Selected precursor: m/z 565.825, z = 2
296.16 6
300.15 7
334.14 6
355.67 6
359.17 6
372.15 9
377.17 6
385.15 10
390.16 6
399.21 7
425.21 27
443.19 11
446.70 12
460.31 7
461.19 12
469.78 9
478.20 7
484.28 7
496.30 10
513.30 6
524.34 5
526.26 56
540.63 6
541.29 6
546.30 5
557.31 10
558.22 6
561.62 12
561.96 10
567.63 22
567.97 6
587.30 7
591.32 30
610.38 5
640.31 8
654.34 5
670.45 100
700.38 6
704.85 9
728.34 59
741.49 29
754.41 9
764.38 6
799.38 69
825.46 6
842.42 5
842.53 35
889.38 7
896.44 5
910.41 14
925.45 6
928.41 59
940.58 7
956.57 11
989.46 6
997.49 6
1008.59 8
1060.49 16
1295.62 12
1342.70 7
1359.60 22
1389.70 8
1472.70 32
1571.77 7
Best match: SSNTAPILLSK
Chance of being right: 99%
Other possibilities: none
Modifications: none
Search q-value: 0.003
Precursor neutral mass: 1129.635 Da
Residues the ladder does not order: P6-I7, L8-K11
Assignments: y4 (460.31) | y6 +PI (670.45) | y7 +A (741.49) | y8 +T (842.53) | y9 +N (956.57) | b4 (390.16) | y9-H2O²⁺ (469.78) | y10-H2O²⁺ (513.30) | b4-H2O (372.15) | b5-H2O (443.19) | precursor-NH3²⁺ (557.31) | int(PILLS) (524.34)

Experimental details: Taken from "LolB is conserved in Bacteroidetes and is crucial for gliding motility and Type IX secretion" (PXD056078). The sample comes from Flavobacterium johnsoniae. enzyme=trypsin. Recorded on timsTOF Pro.